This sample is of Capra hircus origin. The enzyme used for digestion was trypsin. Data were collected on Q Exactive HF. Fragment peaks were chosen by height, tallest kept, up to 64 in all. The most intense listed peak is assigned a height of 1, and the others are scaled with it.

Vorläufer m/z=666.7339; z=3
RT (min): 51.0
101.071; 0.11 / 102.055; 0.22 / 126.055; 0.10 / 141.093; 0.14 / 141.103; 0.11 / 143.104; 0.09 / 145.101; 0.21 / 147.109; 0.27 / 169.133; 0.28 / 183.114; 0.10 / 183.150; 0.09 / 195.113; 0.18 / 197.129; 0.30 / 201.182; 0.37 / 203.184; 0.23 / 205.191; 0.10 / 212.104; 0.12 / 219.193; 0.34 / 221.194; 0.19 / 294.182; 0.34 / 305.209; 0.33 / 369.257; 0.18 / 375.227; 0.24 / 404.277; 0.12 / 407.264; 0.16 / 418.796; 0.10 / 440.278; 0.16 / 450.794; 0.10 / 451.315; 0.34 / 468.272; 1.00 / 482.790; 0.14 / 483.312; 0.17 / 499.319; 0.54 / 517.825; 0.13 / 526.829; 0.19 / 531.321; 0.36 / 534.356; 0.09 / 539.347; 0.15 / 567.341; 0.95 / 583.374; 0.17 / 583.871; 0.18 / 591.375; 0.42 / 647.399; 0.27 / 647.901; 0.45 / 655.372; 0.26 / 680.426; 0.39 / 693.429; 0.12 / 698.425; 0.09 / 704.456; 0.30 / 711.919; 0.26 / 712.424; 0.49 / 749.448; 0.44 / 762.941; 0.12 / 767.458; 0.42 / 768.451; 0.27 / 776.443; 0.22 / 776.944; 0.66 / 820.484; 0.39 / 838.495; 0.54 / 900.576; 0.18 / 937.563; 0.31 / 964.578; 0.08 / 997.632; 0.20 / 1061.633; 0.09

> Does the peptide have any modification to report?
Yes. To report: an iTRAQ 8-plex tag on the N-terminus, oxidation on M12 and an iTRAQ 8-plex tag on K13.

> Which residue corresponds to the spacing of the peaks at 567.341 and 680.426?
Gap: 113.085 | Match: leucine or isoleucine (L/I) | Residue mass: 113.084

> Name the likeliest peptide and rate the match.
(itraq8)-YVISAVPPVLGM(ox)K(itraq8) 99%

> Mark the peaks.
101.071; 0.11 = ? / 102.055; 0.22 = ? / 126.055; 0.10 = ? / 141.093; 0.14 = ? / 141.103; 0.11 = ? / 143.104; 0.09 = ? / 145.101; 0.21 = ? / 147.109; 0.27 = ? / 169.133; 0.28 = ? / 183.114; 0.10 = ? / 183.150; 0.09 = ? / 195.113; 0.18 = ? / 197.129; 0.30 = ? / 201.182; 0.37 = ? / 203.184; 0.23 = ? / 205.191; 0.10 = ? / 212.104; 0.12 = ? / 219.193; 0.34 = ? / 221.194; 0.19 = ? / 294.182; 0.34 = internal-VPP / 305.209; 0.33 = whole tag / 369.257; 0.18 = ? / 375.227; 0.24 = ? / 404.277; 0.12 = ? / 407.264; 0.16 = internal-PPVL / 418.796; 0.10 = ? / 440.278; 0.16 = a1 / 450.794; 0.10 = y6-CH4SO 2+ / 451.315; 0.34 = y1 / 468.272; 1.00 = b1 / 482.790; 0.14 = y6 2+ / 483.312; 0.17 = ? / 499.319; 0.54 = y7-CH4SO 2+ / 517.825; 0.13 = ? / 526.829; 0.19 = ? / 531.321; 0.36 = y7 2+ / 534.356; 0.09 = y2-CH4SO / 539.347; 0.15 = a2 / 567.341; 0.95 = b2 / 583.374; 0.17 = ? / 583.871; 0.18 = ? / 591.375; 0.42 = y3-CH4SO / 647.399; 0.27 = ? / 647.901; 0.45 = ? / 655.372; 0.26 = y3 / 680.426; 0.39 = b3 / 693.429; 0.12 = ? / 698.425; 0.09 = ? / 704.456; 0.30 = y4-CH4SO / 711.919; 0.26 = ? / 712.424; 0.49 = ? / 749.448; 0.44 = b4-H2O / 762.941; 0.12 = ? / 767.458; 0.42 = b4 / 768.451; 0.27 = y4 / 776.443; 0.22 = ? / 776.944; 0.66 = ? / 820.484; 0.39 = b5-H2O / 838.495; 0.54 = b5 / 900.576; 0.18 = y6-CH4SO / 937.563; 0.31 = b6 / 964.578; 0.08 = y6 / 997.632; 0.20 = y7-CH4SO / 1061.633; 0.09 = y7

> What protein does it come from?
Amine oxidase (MAOB, A0A452FZL6), residues 119 to 131.

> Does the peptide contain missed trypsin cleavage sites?
The peptide contains none.

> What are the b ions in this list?
b1, b2, b3, b4, b5 and b6.